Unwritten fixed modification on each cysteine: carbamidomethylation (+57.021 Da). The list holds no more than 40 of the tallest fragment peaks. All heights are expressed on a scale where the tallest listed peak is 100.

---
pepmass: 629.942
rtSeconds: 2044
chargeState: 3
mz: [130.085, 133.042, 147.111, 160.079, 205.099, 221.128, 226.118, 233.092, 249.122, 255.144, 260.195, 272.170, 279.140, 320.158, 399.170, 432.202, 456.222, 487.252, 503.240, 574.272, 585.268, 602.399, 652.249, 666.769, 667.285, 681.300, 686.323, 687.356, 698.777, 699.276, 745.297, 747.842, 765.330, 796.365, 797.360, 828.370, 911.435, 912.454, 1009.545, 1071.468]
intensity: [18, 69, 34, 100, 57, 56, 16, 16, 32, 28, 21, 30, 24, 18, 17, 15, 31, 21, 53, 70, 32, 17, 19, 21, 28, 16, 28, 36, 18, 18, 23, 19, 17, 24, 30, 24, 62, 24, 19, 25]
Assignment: MTPPGM(+15.99)SVCPQCHELK [strong]
Mods: oxidation on M6
Elemental formula: C77H126N22O25S4
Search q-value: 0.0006
Species: Nitrospira moscoviensis
Identified fragments: 147.11: y1, 260.20: y2, 686.32: y5, 911.44: y7, 456.22: y7++, 1071.47: y8, 828.37: y14++, 233.09: b2, 130.09: y1-NH3, 796.37: y6-H2O, 797.36: y6-NH3, 205.10: a2, 399.17: internal PPGM(+15.99), 585.27: internal PPGM(+15.99)SV, 652.25: internal PQCHE, 765.33: internal PQCHEL, 133.04: immonium C(cam)

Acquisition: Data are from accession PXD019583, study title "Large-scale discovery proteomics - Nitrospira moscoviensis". Sample from Nitrospira moscoviensis. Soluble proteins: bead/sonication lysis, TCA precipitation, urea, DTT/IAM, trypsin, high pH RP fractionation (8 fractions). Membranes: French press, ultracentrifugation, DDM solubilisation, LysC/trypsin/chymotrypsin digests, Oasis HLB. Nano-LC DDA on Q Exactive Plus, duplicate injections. The sample: run type: fraction series; strain: M-1; genome: NZ_CP011801.1; material: cells; medium: NOB mineral salts medium with nitrite; setting: membrane bioreactor, steady state; extract: soluble protein fraction, high pH reversed-phase fractionated; fraction: high pH fraction 5. Protein cleavage by trypsin.